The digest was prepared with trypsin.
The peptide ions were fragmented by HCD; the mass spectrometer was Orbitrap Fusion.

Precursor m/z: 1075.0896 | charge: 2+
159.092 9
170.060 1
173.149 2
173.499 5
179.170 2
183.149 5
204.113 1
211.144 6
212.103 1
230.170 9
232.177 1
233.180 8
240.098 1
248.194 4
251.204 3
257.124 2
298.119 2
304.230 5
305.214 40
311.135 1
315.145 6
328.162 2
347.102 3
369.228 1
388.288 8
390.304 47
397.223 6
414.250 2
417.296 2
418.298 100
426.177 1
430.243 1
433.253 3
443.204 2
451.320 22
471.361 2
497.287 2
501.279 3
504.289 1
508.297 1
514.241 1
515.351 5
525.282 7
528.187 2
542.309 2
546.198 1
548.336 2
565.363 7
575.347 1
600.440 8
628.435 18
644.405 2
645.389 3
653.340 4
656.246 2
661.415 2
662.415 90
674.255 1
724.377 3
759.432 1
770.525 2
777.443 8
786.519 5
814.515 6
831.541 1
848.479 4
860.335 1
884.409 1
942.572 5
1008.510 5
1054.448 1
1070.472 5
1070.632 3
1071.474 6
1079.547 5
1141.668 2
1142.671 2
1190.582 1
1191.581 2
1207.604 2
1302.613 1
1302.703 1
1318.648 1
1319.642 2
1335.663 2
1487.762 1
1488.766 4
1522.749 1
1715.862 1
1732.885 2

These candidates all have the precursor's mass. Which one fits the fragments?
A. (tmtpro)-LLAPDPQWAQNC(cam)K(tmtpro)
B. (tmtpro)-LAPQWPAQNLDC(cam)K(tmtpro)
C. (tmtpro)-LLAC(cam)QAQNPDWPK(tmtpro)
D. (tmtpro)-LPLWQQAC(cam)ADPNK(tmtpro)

D = (tmtpro)-LPLWQQAC(cam)ADPNK(tmtpro). Totals of matched b and y ions: 4 for A, 2 for B, 2 for C and 17 for D.

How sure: 0.99
Peak annotations:
451.320	y1
565.363	y2
662.415	y3
777.443	y4
848.479	y5
1008.510	y6
1079.547	y7
1207.604	y8
1335.663	y9
418.298	b1
515.351	b2
628.435	b3
814.515	b4
942.572	b5
1070.632	b6
1141.668	b7
1487.762	b10
548.336	y2-NH3
644.405	y3-H2O
645.389	y3-NH3
759.432	y4-H2O
1190.582	y8-NH3
1318.648	y9-NH3
390.304	a1
600.440	a3
786.519	a4
183.149	internal-PL-CO
211.144	internal-PL
212.103	internal-PN
257.124	internal-QQ
315.145	internal-WQ
328.162	internal-QQA
347.102	internal-C(cam)AD
397.223	internal-PLW
443.204	internal-WQQ
514.241	internal-WQQA
525.282	internal-PLWQ
653.340	internal-PLWQQ
724.377	internal-PLWQQA
159.092	immonium W
305.214	cleaved tag
1142.671	b7 isotope
1191.581	y8-NH3 isotope
1319.642	y9-NH3 isotope